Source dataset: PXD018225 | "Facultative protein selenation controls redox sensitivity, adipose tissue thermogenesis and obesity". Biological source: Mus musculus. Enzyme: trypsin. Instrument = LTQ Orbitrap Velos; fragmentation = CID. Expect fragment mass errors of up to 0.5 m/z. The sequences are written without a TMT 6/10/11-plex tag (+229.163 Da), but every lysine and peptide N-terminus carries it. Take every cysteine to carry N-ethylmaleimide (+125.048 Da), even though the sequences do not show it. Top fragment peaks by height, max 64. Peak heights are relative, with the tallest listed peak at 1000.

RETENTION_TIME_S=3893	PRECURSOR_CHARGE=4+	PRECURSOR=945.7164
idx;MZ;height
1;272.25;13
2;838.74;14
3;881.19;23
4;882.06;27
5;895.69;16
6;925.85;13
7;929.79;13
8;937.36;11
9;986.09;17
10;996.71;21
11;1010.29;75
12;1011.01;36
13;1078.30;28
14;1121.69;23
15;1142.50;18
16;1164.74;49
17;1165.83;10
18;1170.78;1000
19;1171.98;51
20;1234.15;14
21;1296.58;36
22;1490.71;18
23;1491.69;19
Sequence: VELCAQGSPDLAHLDDGPYEAGGEKEQDPR
Match probability: 60%
Precursor neutral mass: 3778.836 Da
Matched peaks:
- y2, 272.25
- y16++, 996.71
- b16++, 1010.29
- b18-H2O++, 1078.30
- y18++, 1121.69
- b8, 1142.50